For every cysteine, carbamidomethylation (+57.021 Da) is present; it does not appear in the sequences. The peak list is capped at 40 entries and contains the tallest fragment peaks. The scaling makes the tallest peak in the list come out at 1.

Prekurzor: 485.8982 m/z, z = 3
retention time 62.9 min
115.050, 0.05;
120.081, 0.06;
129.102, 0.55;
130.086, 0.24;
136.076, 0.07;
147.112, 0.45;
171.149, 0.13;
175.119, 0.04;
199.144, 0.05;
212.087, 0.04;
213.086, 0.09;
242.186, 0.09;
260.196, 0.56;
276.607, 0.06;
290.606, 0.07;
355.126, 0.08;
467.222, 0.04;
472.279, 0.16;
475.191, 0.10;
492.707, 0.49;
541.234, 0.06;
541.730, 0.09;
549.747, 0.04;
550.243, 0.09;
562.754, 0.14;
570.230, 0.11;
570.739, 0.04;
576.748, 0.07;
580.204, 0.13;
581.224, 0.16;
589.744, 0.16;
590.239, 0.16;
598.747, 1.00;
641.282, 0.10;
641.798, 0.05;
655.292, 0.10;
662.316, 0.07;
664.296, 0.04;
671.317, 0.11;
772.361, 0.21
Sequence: GGGQLEEFKPDIK and a calcium ion in place of two protons (+37.947 Da), position not fixed by the fragments
Certainty: 0.90
Lower-ranked matches: none
Protein's organism: Bacillus atrophaeus | Neutral mass: 1454.673 Da
Assigned peaks: b2+ at 115.050 | F immonium at 120.081 | y1-H2O+ at 129.102 | y1-NH3+ at 130.086 | y1+ at 147.112 | internal PD at 213.086 | y2-H2O+ at 242.186 | y2+ at 260.196 | y4+ at 472.279 | b9++ at 492.707 | b10++ at 541.234 | b6+ at 580.204 | b11-H2O++ at 589.744 | b11-NH3++ at 590.239 | b11++ at 598.747 | b12++ at 655.292 | y11-H2O++ at 662.316 | y11++ at 671.317

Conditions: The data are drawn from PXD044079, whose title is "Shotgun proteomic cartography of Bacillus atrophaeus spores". Taxon: Bacillus atrophaeus ATCC 9372. Sample conditions: strain: ATCC 9372; material: spores; extract: SDS-PAGE single band, trypsin digest. Enzyme: trypsin. Which instrument? Q Exactive HF.